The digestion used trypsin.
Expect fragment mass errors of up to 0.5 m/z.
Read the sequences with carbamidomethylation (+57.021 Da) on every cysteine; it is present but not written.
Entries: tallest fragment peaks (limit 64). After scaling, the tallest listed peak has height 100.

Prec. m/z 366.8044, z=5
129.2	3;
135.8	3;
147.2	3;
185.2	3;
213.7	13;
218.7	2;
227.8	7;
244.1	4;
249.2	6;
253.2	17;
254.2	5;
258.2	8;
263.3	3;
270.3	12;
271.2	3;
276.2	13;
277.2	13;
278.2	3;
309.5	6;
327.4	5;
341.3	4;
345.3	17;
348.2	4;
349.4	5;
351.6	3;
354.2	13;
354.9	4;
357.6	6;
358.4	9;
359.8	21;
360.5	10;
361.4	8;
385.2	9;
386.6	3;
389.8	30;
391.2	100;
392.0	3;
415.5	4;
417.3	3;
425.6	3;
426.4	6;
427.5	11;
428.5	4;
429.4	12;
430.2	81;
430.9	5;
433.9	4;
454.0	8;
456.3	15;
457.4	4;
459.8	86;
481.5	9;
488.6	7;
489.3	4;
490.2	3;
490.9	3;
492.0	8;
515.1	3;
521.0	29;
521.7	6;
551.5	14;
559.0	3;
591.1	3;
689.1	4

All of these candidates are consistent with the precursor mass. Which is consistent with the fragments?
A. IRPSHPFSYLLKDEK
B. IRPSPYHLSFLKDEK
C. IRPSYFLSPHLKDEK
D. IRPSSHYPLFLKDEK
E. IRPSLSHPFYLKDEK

B, that is, IRPSPYHLSFLKDEK.

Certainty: confident, 99%
Peak annotations: y1 = 147.2; b2-NH3 = 253.2; y2-H2O = 258.2; b2 = 270.3; y2 = 276.2; y3 = 391.2; y10(3+) = 427.5; y7(2+) = 433.9; y11(3+) = 459.8; y8-H2O(2+) = 481.5; y13(3+) = 521.0; b5 = 551.5; y9(2+) = 559.0